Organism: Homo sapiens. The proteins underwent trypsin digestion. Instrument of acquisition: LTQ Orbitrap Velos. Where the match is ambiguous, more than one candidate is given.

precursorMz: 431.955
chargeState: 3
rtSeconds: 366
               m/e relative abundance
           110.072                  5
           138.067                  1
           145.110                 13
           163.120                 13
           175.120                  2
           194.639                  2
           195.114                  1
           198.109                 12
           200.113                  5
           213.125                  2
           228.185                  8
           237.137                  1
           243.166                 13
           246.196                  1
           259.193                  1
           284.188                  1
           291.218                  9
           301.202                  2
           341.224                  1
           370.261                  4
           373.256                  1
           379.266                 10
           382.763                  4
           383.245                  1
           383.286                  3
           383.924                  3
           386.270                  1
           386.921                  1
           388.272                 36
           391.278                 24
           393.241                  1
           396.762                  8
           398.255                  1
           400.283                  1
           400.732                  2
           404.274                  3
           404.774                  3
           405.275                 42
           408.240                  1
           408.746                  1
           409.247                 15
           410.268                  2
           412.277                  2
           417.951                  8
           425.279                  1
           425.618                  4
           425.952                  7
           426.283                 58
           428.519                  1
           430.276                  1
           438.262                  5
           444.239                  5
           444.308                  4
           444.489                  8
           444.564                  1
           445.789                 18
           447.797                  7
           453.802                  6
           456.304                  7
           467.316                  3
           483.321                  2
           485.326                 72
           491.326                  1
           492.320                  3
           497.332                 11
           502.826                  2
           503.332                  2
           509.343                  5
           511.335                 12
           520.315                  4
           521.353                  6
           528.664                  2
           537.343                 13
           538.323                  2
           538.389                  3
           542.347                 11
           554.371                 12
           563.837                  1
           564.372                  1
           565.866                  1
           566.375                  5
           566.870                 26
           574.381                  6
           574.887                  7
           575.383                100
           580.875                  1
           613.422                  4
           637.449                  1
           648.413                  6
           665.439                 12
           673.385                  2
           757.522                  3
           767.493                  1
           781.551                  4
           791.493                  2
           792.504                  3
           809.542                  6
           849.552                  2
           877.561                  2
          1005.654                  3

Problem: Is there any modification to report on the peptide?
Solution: Yes, it is modified: an iTRAQ 4-plex tag on the N-terminus, an iTRAQ 4-plex tag on K4 and an iTRAQ 4-plex tag on K7.

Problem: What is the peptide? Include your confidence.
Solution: (itraq4)-RVHK(itraq4)PPK(itraq4)
Conf.: very strong

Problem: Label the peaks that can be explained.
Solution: 485.33 = y3; 426.28 = precursor-17^3; 405.28 = b4^2; 388.27 = y2; 537.34 = b3; 243.17 = y3^2; 145.11 = cleaved tag; 497.33 = y6^2; 379.27 = y4^2; 291.22 = y1; 396.76 = b4-17^2; 425.95 = precursor-18^3; 447.80 = y5^2; 809.54 = b4; 453.80 = b5^2; 509.34 = a3; 110.07 = Imm-H; 781.55 = a4; 520.32 = b3-17; 370.26 = y2-18; 467.32 = y3-18; 757.52 = y4; 877.56 = y5-17; 410.27 = internal HK(itraq4); 194.64 = y2^2; 400.28 = b2; 237.14 = internal VH; 195.11 = internal PP

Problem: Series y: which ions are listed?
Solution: y1, y2, y3, y4, y5 and y6.

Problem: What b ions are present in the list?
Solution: b2, b3, b4 and b5.

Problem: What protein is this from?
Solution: Alpha-actinin-4 (ACTN4, O43707), residues 340 to 346.